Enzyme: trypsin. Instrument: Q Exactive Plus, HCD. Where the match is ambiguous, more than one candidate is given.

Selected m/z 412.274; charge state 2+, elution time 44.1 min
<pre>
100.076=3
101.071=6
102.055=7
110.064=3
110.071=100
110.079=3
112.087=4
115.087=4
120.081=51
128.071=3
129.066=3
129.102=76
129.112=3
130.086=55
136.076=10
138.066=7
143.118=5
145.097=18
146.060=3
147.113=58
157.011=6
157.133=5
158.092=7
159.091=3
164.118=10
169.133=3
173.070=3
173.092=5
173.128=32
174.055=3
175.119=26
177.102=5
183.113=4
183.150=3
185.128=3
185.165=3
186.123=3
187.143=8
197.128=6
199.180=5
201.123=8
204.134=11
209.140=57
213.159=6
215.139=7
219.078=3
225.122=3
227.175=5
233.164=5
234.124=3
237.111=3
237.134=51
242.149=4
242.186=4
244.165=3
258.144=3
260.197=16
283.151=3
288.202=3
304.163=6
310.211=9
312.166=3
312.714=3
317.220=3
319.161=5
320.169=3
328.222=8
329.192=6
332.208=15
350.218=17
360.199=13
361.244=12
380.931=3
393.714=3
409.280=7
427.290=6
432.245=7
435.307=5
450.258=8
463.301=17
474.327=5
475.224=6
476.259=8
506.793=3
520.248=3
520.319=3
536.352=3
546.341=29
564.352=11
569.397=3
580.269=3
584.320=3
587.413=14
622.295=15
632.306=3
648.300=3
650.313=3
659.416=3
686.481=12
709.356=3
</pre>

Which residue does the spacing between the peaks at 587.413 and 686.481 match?
The gap comes to 99.068. The residue that fits is valine (V), residue mass 99.068.

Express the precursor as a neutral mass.
Take the m/z, subtract 1.00728, multiply what remains by 2, and you get 822.533 Da.

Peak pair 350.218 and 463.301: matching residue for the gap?
The gap equals 113.083 and corresponds to leucine or isoleucine (L/I), which has a residue mass of 113.084.

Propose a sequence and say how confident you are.
1. HVLLTLK (prob. 95%)

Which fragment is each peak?
147.113 -> y1, 260.197 -> y2, 361.244 -> y3, 474.327 -> y4, 587.413 -> y5, 686.481 -> y6, 237.134 -> b2, 350.218 -> b3, 463.301 -> b4, 564.352 -> b5, 129.102 -> y1-H2O, 130.086 -> y1-NH3, 242.186 -> y2-H2O, 569.397 -> y5-H2O, 332.208 -> b3-H2O, 546.341 -> b5-H2O, 209.140 -> a2, 435.307 -> a4, 536.352 -> a5, 185.165 -> internal VL-CO, 187.143 -> internal LT-CO, 197.128 -> internal LT-H2O, 199.180 -> internal LL-CO, 213.159 -> internal VL, 215.139 -> internal LT, 227.175 -> internal LL, 310.211 -> internal LLT-H2O, 328.222 -> internal LLT, 427.290 -> internal VLLT, 110.071 -> imm H

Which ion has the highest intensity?
m/z 110.071 represents imm H, namely the immonium ion of histidine.

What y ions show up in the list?
y1, y2, y3, y4, y5 and y6.

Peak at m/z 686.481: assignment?
The peak at m/z 686.481 comes from y6, that is, the last 6 residues (VLLTLK), charge 1+.

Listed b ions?
b2, b3, b4 and b5.